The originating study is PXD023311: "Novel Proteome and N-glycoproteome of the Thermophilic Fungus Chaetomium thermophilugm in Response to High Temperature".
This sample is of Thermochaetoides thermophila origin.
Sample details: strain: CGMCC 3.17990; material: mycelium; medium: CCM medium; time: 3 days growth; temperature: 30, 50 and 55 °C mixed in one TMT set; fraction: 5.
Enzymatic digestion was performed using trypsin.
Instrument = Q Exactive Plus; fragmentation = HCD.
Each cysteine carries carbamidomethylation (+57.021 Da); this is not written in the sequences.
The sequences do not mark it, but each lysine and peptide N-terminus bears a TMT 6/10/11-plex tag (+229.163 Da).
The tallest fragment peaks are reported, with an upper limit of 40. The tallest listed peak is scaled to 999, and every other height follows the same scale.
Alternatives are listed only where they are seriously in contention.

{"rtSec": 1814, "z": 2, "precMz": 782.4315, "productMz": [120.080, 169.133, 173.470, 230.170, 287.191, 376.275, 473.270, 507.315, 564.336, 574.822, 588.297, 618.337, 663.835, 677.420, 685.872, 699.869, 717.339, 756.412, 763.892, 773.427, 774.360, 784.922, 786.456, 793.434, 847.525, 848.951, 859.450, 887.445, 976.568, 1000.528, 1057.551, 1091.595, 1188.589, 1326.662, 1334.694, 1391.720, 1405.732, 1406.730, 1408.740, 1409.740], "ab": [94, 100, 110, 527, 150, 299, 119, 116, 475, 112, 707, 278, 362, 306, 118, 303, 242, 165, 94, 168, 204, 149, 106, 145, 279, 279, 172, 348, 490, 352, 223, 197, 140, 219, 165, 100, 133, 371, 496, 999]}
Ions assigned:
376.28 y1
507.32 y2
564.34 y3
677.42 y4
847.53 y6
976.57 y7
1091.60 y8
287.19 b1
473.27 b2
588.30 b3
717.34 b4
774.36 b5
887.45 b6
1000.53 b7
1057.55 b8
1188.59 b9
859.45 a6
773.43 parent-H2O²⁺
230.17 intact tag
Peptide call: GWDEGLLGMK
Confidence in the match: very strong, 98%
Precursor error: -3.1 ppm | Cleavages seen: 9 of 9 | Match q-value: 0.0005 | Source protein: peptidylprolyl isomerase (CTHT_0068320, G0SH14) | Protein's organism: Chaetomium thermophilum | Measured neutral mass: 1562.848 Da